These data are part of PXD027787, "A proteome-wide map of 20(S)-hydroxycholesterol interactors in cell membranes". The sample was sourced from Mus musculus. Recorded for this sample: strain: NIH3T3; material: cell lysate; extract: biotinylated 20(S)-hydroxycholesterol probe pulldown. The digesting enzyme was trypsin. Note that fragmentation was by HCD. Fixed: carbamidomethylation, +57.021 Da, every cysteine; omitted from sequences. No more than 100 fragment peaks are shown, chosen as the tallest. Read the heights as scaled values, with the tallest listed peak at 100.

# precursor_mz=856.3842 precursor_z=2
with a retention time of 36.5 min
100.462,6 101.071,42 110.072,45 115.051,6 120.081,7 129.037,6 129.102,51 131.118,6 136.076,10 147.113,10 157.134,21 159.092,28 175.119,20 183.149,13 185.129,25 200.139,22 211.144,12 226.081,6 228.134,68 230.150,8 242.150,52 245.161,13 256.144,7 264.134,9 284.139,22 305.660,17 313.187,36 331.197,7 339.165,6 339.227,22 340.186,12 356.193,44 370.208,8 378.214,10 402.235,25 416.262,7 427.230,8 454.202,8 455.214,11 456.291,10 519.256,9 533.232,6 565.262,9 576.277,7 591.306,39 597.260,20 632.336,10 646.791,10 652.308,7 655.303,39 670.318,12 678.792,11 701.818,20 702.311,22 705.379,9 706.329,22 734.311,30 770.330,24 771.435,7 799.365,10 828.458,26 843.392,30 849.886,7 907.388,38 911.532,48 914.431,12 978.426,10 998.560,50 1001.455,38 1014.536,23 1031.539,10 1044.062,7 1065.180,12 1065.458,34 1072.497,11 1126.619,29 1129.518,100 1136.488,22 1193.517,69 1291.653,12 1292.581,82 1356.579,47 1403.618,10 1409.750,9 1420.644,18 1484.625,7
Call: [+43.0058]-AIQYGASAHDWM[+15.9949]FR [0.85]; else something else [0.15]
Molecular formula: C76H106N22O22S
Theoretical neutral mass: 1710.7573 Da
Bond coverage: 11 of 13
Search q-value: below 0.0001
Interpreted peaks: 101.071 [immonium Q]; 110.072 [immonium H]; 115.051 [b1]; 120.081 [immonium F]; 136.076 [immonium Y]; 159.092 [immonium W]; 175.119 [y1]; 200.139 [a2]; 228.134 [b2]; 339.165 [b3-NH3]; 356.193 [b3]; 519.256 [b4]; 533.232 [y8 2+]; 565.262 [y10-CH4SO 2+]; 576.277 [b5]; 591.306 [y4-CH4SO]; 597.260 [y10 2+]; 646.791 [y11-CH4SO 2+]; 655.303 [y4]; 678.792 [y11 2+]; 706.329 [y5-CH4SO]; 734.311 [y12-NH3 2+]; 770.330 [y5]; 799.365 [y13 2+]; 843.392 [y6-CH4SO]; 907.388 [y6]; 914.431 [y7-CH4SO]; 978.426 [y7]; 1001.455 [y8-CH4SO]; 1065.458 [y8]; 1072.497 [y9-CH4SO]; 1129.518 [y10-CH4SO]; 1136.488 [y9]; 1193.517 [y10]; 1292.581 [y11-CH4SO]; 1356.579 [y11]; 1420.644 [y12-CH4SO]; 1484.625 [y12]